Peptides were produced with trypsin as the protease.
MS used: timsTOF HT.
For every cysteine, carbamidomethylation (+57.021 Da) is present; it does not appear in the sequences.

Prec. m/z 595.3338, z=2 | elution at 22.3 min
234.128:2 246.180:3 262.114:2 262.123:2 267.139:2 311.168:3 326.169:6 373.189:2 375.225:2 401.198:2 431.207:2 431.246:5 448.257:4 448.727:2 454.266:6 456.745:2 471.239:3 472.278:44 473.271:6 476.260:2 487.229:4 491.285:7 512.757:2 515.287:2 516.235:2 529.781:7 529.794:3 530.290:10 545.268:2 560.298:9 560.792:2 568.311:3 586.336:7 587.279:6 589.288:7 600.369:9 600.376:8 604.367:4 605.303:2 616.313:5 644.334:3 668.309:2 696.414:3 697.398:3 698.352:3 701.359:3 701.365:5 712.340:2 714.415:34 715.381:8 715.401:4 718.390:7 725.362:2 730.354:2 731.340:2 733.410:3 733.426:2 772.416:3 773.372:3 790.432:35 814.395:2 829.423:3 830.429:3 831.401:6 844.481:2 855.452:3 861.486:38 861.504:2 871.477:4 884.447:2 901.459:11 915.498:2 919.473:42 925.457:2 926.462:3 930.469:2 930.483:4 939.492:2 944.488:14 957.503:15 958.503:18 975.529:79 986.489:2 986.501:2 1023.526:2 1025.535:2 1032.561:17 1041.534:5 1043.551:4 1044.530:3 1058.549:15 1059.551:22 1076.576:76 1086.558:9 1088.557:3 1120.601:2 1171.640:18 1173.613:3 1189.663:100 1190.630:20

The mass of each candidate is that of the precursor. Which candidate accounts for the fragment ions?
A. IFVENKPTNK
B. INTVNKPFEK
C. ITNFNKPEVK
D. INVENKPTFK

C fits best. Series b and y, matched ions: 3 for A, 4 for B, 12 for C and 2 for D.

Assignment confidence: almost certain
Peak labels: 246.180 = y2, 375.225 = y3, 472.278 = y4, 600.369 = y5, 714.415 = y6, 861.486 = y7, 431.246 = y7^2+, 975.529 = y8, 1076.576 = y9, 718.390 = b6, 944.488 = b8, 1043.551 = b9, 454.266 = y4-18, 697.398 = y6-17, 958.503 = y8-17, 1059.551 = y9-17, 529.781 = y9-18^2+, 311.168 = b3-18, 701.359 = b6-17, 1025.535 = b9-18, 586.336 = precursor-18^2+, 1189.663 = precursor
Further peaks fit a co-eluting peptide: ASIEGEISKEK (2+, m/z 595.82): 491.285 = y4, 604.367 = y5, 733.410 = y6, 790.432 = y7, 919.473 = y8, 1032.561 = y9, 1044.530 = b10